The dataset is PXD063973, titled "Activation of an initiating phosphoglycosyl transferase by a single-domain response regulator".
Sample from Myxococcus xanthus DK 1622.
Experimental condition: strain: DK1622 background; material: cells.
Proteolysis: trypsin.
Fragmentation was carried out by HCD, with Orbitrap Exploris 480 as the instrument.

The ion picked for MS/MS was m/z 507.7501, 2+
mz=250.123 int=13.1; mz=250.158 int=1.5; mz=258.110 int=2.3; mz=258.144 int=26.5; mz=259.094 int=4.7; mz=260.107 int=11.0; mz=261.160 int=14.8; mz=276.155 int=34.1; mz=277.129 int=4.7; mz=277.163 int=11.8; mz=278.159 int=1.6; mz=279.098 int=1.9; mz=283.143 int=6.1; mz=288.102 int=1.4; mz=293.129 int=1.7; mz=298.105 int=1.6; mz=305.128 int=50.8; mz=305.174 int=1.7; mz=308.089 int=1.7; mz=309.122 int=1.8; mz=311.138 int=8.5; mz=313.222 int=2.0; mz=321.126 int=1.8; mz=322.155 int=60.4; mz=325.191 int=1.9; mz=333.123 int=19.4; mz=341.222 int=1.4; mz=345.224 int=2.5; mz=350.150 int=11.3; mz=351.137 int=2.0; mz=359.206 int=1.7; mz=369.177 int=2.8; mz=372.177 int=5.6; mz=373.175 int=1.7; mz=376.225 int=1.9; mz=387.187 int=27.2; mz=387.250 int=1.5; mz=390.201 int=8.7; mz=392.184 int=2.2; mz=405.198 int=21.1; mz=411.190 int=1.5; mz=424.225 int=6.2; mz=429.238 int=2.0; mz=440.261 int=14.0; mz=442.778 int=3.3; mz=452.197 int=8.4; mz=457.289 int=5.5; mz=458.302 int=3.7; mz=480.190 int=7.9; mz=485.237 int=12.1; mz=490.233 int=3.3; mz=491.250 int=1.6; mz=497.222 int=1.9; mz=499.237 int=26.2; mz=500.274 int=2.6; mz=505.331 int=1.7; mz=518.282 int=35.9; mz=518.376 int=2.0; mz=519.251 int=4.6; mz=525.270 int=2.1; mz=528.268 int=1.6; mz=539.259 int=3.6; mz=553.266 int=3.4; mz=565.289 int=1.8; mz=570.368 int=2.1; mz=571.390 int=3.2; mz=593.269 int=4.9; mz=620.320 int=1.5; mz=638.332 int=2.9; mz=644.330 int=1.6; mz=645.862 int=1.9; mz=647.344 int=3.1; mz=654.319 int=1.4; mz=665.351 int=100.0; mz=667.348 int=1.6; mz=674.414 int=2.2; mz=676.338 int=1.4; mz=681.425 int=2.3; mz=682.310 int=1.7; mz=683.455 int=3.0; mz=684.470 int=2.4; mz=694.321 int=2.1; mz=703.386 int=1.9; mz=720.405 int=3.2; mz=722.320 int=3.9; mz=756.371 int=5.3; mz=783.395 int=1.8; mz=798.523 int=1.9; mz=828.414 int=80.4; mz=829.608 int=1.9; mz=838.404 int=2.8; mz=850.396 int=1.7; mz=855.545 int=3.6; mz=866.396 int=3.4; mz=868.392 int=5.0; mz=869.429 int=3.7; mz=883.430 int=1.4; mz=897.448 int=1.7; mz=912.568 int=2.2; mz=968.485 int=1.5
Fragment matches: 276.155 y2 +EK; 405.198 y3 +E; 518.282 y4 +L; 665.351 y5 +F; 828.414 y6 +Y; 350.150 b2 +WY; 497.222 b3 +F; 868.392 b6 +LEE; 258.144 y2-18; 387.187 y3-18; 500.274 y4-18; 647.344 y5-18; 322.155 a2; 499.237 prec-17(2+); 259.094 int. EE; 261.160 int. FL; 283.143 int. YF-28; 311.138 int. YF; 372.177 int. LEE; 390.201 int. FLE; 424.225 int. YFL; 553.266 int. YFLE
Rank 1: WYFLEEK
Confidence: confident, 99%
Modified residues: none; Chemical formula: C51H67N9O13; Precursor mass error: -0.2 ppm; Share of listed intensity explained: 61%; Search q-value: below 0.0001; Source protein: succinate dehydrogenase (sdhA, Q1D6J1)